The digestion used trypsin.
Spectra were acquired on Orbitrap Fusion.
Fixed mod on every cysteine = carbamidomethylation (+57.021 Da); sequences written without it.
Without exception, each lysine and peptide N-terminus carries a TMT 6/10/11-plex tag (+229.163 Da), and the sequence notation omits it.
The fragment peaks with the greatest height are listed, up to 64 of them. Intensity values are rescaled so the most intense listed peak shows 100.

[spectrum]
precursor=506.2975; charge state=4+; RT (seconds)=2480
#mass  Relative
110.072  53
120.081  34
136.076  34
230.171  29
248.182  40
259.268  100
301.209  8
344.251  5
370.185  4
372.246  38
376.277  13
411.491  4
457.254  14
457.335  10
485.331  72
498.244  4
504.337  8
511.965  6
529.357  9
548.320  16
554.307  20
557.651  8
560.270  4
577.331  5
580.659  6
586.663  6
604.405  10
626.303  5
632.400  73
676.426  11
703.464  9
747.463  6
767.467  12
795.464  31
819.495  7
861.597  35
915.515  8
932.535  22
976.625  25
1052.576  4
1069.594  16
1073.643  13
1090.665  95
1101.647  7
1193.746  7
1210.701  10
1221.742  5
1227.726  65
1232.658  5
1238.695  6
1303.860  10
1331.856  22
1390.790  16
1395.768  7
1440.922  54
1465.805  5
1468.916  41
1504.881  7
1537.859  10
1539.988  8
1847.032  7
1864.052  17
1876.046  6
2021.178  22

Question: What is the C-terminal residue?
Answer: The residue is lysine (K).

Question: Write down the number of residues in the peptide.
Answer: Residues: 11.

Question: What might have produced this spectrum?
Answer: AAIFYHNDKQK (prob. 99%)

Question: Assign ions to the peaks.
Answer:
* 110.072 = Imm-H
* 120.081 = Imm-F
* 136.076 = Imm-Y
* 230.171 = intact tag
* 301.209 = b1
* 344.251 = a2
* 372.246 = b2
* 376.277 = y1
* 457.335 = a3
* 485.331 = b3
* 504.337 = y2
* 604.405 = a4
* 632.400 = b4
* 767.467 = a5
* 795.464 = b5
* 861.597 = y3
* 976.625 = y4
* 1073.643 = y5-NH3
* 1090.665 = y5
* 1210.701 = y6-NH3
* 1227.726 = y6
* 1390.790 = y7
* 1537.859 = y8

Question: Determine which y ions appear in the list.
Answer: y1, y2, y3, y4, y5, y6, y7 and y8.

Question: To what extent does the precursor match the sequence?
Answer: Theory gives m/z 506.2989; the error is then -2.9 ppm.

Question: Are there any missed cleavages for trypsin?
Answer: It contains 1, located after K9.